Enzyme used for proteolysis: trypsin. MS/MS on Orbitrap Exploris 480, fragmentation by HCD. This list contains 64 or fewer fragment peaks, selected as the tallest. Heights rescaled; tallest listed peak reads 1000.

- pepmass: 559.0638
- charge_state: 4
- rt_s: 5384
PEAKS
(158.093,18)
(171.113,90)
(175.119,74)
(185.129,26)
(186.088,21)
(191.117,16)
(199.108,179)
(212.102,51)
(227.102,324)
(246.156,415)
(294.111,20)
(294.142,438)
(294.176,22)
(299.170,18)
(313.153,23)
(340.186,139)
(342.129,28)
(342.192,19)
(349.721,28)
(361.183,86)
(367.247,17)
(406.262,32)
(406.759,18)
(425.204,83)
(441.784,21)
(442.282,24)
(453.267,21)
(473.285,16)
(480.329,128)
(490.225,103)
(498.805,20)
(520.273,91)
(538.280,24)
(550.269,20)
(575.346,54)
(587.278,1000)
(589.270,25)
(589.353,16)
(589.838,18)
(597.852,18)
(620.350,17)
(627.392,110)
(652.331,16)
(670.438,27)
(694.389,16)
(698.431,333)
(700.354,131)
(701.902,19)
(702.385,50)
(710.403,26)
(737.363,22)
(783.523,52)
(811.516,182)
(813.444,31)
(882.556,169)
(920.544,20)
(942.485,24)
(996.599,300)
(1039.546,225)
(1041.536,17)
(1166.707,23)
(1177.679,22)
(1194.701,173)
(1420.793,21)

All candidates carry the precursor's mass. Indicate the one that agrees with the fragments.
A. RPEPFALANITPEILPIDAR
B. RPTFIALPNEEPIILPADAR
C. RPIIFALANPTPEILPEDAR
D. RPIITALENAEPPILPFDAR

Answer C: RPIIFALANPTPEILPEDAR. Compare the matched b and y ions: 3 for A, 3 for B, 25 for C and 5 for D.

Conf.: 99%
Ions assigned: 158.093 = y1-NH3, 171.113 = int(PT-CO), 175.119 = y1, 185.129 = int(AL), 186.088 = int(AN), 199.108 = int(PT), 212.102 = int(NP), 227.102 = int(PE), 246.156 = y2, 294.142 = y5++, 299.170 = int(LAN), 313.153 = int(NPT), 340.186 = int(PEI), 342.129 = int(PED), 349.721 = b6++, 361.183 = y3, 367.247 = b3, 406.262 = b7++, 425.204 = int(PTPE), 441.784 = b8++, 453.267 = int(PEIL), 480.329 = b4, 490.225 = y4, 498.805 = b9++, 520.273 = y9++, 587.278 = y5, 597.852 = b11++, 627.392 = b5, 670.438 = a6, 698.431 = b6, 700.354 = y6, 701.902 = b13-H2O++, 702.385 = b13-NH3++, 783.523 = a7, 811.516 = b7, 813.444 = y7, 882.556 = b8, 942.485 = y8, 996.599 = b9, 1039.546 = y9, 1166.707 = a11, 1177.679 = b11-NH3, 1194.701 = b11, 1420.793 = b13